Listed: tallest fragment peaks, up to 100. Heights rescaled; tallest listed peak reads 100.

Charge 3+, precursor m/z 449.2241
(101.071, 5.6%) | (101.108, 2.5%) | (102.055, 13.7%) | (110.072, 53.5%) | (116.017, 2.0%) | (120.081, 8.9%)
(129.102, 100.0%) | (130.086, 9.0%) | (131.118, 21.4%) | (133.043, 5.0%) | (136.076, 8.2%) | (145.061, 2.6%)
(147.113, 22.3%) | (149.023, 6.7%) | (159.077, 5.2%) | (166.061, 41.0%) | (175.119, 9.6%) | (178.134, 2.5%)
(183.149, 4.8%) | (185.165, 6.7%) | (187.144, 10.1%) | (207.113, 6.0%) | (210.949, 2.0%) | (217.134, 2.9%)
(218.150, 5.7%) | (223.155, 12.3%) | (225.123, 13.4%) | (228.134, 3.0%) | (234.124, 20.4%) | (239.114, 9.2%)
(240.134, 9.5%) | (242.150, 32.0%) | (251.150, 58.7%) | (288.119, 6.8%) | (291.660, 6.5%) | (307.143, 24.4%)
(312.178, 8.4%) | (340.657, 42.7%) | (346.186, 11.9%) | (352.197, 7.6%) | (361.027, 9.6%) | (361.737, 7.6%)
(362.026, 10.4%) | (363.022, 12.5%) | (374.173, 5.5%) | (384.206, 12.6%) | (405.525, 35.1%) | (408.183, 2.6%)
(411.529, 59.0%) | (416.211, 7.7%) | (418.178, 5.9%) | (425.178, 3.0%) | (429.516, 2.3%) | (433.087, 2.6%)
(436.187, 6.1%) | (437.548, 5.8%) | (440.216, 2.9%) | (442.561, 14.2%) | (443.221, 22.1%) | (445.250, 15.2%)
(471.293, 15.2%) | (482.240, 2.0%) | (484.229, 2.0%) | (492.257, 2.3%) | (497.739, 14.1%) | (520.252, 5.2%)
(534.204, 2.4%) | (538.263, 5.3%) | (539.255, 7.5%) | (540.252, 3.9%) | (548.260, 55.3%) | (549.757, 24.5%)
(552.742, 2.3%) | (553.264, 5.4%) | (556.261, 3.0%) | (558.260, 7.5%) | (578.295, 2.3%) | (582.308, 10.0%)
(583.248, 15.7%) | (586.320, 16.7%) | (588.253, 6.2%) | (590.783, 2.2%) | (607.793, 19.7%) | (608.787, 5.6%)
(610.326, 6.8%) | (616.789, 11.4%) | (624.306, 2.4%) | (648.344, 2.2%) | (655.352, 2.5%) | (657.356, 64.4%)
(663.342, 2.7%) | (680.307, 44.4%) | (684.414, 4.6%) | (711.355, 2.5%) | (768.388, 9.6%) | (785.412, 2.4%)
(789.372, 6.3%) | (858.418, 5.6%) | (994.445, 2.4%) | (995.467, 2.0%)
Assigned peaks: 147.113 = y1 +K, 307.143 = y2 +C(+57.02), 436.187 = y3 +E, 680.307 = y5 +PF, 340.657 = y5++, 497.739 = y8++ +GEK, 548.260 = y9++ +T, 616.789 = y10++ +H, 411.529 = y10+++, 251.150 = b2 +IH, 352.197 = b3 +T, 538.263 = b5 +GE, 129.102 = y1-H2O, 130.086 = y1-NH3, 418.178 = y3-H2O, 539.255 = y9-H2O++, 520.252 = b5-H2O, 648.344 = b6-H2O, 223.155 = a2, 443.221 = precursor-H2O+++, 288.119 = int TGE, 374.173 = int PFE, 416.211 = int TGEK, 425.178 = int HTGE, 534.204 = int PFEC(+57.02), 101.108 = Imm-K, 102.055 = Imm-E, 110.072 = Imm-H, 120.081 = Imm-F, 133.043 = Imm-C(cam)
Putative IDs: {"IHTGEKPFEC(+57.02)K": "likely", "IHTGEKPFQ(+0.98)C(+57.02)K": "unlikely"}
More than one sequence is compatible with the scan.
Likely co-fragmented peptide: KVQEFEHVNGR/3 at m/z 448.23, with 175.119 = y1, 346.186 = y3, 445.250 = y4, 582.308 = y5, 711.355 = y6, 858.418 = y7

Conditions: The sample derives from Homo sapiens. Sample conditions: strain: U2OS; treatment: untreated; time: 0 h; extract: His10-SUMO-2 conjugate purification (denaturing). For digestion, trypsin was used. Fragmentation = HCD.